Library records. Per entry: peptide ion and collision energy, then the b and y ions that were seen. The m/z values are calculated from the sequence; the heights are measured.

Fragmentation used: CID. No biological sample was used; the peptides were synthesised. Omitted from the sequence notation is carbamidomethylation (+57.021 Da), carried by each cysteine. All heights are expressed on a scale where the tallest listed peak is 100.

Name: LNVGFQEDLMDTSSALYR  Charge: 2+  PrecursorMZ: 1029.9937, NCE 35
327.203/2 (b3)
338.182/13 (y2)
384.224/2 (b4)
451.266/18 (y3)
522.303/12 (y4)
531.293/7 (b5)
609.336/25 (y5)
659.351/9 (b6)
696.367/39 (y6)
764.851/2 (y13++)
788.394/11 (b7)
797.415/54 (y7)
838.385/5 (y14++)
866.896/6 (y15++)
903.421/15 (b8)
912.442/100 (y8)
916.430/87 (y16++)
973.452/8 (y17++)
1016.505/14 (b9)
1043.483/86 (y9)
1147.545/19 (b10)
1156.567/39 (y10)
1262.572/20 (b11)
1271.594/61 (y11)
1363.620/11 (b12)
1400.636/62 (y12)
1450.652/5 (b13)
1528.695/44 (y13)
1537.684/3 (b14)
1608.721/6 (b15)
1675.763/14 (y14)
1721.805/10 (b16)
1732.785/30 (y15)
1831.853/3 (y16)
1884.868/6 (b17)

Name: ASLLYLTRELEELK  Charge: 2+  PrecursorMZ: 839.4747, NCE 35
260.197/13 (y2)
272.160/3 (b3)
385.245/5 (b4)
389.239/16 (y3)
458.759/9 (y7++)
459.774/2 (b8++)
509.282/1 (y8++)
518.282/12 (y4)
524.295/4 (b9++)
548.308/7 (b5)
565.824/5 (y9++)
580.837/7 (b10++)
631.366/20 (y5)
645.359/12 (b11++)
647.356/15 (y10++)
661.392/6 (b6)
703.898/57 (y11++)
709.880/15 (b12++)
760.409/25 (y6)
762.440/8 (b7)
766.422/2 (b13++)
803.956/7 (y13++)
916.510/11 (y7)
918.541/19 (b8)
1017.557/30 (y8)
1047.583/39 (b9)
1130.642/28 (y9)
1160.667/47 (b10)
1289.710/75 (b11)
1293.705/32 (y10)
1406.789/5 (y11)
1418.753/100 (b12)
1531.837/52 (b13)

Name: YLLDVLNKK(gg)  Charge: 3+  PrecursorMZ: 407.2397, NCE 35
252.150/3 (y3++)
261.156/12 (y1)
277.155/37 (b2)
308.692/5 (y4++)
358.227/12 (y5++)
390.239/4 (b3)
415.740/6 (y6++)
472.282/100 (y7++)
480.282/41 (b8++)
503.294/27 (y3)
505.266/6 (b4)
528.824/10 (y8++)
604.334/15 (b5)
616.378/10 (y4)
715.446/4 (y5)
717.418/2 (b6)
830.473/2 (y6)

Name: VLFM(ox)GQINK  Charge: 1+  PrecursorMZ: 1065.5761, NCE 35
360.228/6 (b3)
374.240/8 (y3)
502.298/8 (y4)
507.264/15 (b4)
559.320/53 (y5)
564.285/7 (b5)
692.344/66 (b6)
706.355/65 (y6)
805.428/100 (b7)
853.424/83 (y7)
919.471/51 (b8)
966.508/15 (y8)

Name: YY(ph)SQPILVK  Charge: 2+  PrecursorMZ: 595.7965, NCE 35
246.181/10 (y2)
359.265/18 (y3)
407.100/67 (b2)
472.349/4 (y4)
494.132/13 (b3)
569.402/83 (y5)
622.191/22 (b4)
697.461/7 (y6)
719.244/2 (b5)
784.493/100 (y7)
832.328/12 (b6)
945.412/13 (b7)
1027.522/17 (y8)
1044.480/16 (b8)

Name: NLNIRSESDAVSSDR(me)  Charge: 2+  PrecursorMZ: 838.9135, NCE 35
342.177/2 (b3)
391.194/2 (y3)
455.261/2 (b4)
478.226/7 (y4)
550.770/1 (b10++)
577.294/6 (y5)
600.304/1 (b11++)
611.362/9 (b5)
648.331/85 (y6)
668.329/6 (y12++)
687.336/1 (b13++)
698.394/2 (b6)
725.350/3 (y13++)
763.358/6 (y7)
781.892/4 (y14++)
827.437/11 (b7)
850.390/15 (y8)
914.469/3 (b8)
979.433/3 (y9)
1029.496/100 (b9)
1066.465/21 (y10)
1100.533/8 (b10)
1199.601/17 (b11)
1286.634/4 (b12)
1373.666/2 (b13)
1488.693/53 (b14)

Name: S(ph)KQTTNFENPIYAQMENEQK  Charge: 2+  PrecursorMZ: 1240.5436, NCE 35
424.159/3 (b3)
518.257/17 (y4)
525.207/2 (b4)
614.256/4 (b10++)
626.255/3 (b5)
647.299/18 (y5)
675.822/1 (y11++)
740.297/2 (b6)
752.329/3 (b12++)
778.340/30 (y6)
797.364/4 (y13++)
851.877/2 (b14++)
906.399/35 (y7)
917.398/2 (b15++)
977.436/92 (y8)
978.444/39 (y16++)
981.919/2 (b16++)
1016.408/17 (b8)
1028.968/8 (y17++)
1092.997/26 (y18++)
1103.462/3 (b18++)
1130.451/31 (b9)
1140.499/75 (y9)
1157.044/44 (y19++)
1167.491/9 (b19++)
1253.583/4 (y10)
1340.588/12 (b11)
1350.636/100 (y11)
1464.679/68 (y12)
1503.652/23 (b12)
1574.689/11 (b13)
1593.721/18 (y13)
1702.747/9 (b14)
1740.790/21 (y14)
1854.833/15 (y15)
1955.880/8 (y16)
1962.830/4 (b16)

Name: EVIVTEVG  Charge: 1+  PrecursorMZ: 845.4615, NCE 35
342.202/2 (b3)
405.198/2 (y4)
441.271/8 (b4)
504.266/3 (y5)
542.318/7 (b5)
617.350/2 (y6)
671.361/48 (b6)
770.429/100 (b7)

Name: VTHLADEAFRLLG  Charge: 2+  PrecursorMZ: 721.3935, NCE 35
302.207/2 (y3)
338.182/5 (b3)
451.266/5 (b4)
458.309/5 (y4)
522.303/5 (b5)
570.793/35 (b10++)
605.377/7 (y5)
621.336/23 (y11++)
627.336/100 (b11++)
637.330/6 (b6)
671.859/7 (y12++)
676.414/6 (y6)
683.878/65 (b12++)
766.373/3 (b7)
805.457/6 (y7)
837.410/4 (b8)
920.484/10 (y8)
984.479/5 (b9)
991.521/25 (y9)
1104.605/7 (y10)
1140.580/3 (b10)
1253.664/2 (b11)